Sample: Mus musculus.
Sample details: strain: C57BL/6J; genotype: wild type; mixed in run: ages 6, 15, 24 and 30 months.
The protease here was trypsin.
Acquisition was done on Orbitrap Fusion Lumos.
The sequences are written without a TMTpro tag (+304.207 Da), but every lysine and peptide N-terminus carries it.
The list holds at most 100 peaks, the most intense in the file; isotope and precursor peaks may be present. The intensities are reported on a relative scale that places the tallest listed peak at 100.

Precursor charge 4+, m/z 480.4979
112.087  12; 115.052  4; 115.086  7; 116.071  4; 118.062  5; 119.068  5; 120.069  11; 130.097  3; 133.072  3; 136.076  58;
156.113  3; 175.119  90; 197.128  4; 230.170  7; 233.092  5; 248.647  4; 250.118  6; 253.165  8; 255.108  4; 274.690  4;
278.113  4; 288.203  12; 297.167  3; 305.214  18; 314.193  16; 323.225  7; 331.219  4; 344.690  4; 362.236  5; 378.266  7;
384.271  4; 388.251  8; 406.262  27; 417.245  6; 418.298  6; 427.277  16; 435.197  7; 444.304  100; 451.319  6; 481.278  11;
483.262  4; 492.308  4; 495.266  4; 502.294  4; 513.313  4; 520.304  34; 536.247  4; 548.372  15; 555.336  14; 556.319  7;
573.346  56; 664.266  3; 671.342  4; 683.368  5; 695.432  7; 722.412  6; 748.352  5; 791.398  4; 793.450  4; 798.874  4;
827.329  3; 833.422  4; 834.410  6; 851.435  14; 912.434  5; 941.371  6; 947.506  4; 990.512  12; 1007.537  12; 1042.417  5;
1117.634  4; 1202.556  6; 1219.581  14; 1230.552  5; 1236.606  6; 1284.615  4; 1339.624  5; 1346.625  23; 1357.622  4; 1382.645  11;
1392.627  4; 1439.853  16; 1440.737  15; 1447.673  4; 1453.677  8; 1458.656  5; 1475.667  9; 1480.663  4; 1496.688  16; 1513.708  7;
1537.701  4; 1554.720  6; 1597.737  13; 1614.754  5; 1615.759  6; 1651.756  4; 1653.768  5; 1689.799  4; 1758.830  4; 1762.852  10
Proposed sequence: TNYNDRYDEIRR
Posterior probability: 99%
Competing matches: none
Modifications: only the fixed ones | Molecular formula: C75[13C]7H128N24[15N]2O27 | Monoisotopic mass: 1917.9618 Da | Mass error: +0.4 ppm | Matched intensity: 65% | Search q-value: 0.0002 | Protein: Large ribosomal subunit protein eL8 (Rpl7a, P12970) | Protein positions: 224-235 | Observed mass: 1917.962 Da | Order taken from the database: N4-D5
Peak identities: 444.304 = y3, 175.119 = y1, 136.076 = imm Y, 573.346 = y4, 520.304 = b2, 406.262 = b1, 1346.625 = b8, 305.214 = cleaved tag, 427.277 = y3-17, 314.193 = y2-17, 1496.688 = y11-17, 555.336 = y4-18, 851.435 = y6, 1219.581 = y9-17, 1007.537 = y7, 990.512 = y7-17, 112.087 = imm R-17, 1382.645 = y10-17, 1475.667 = b9, 1513.708 = y11, 556.319 = y4-17, 435.197 = int DRY, 378.266 = a1, 834.410 = y6-17, 250.118 = int NY-28, 1236.606 = y9, 1458.656 = b9-17, 683.368 = b3, 912.434 = b5, 748.352 = y11-18(2+), 502.294 = b2-18, 671.342 = y5-17, 344.690 = y5(2+), 833.422 = y6-18, 331.219 = y2, 495.266 = y7-18(2+), 1447.673 = a9, 492.308 = a2, 278.113 = int NY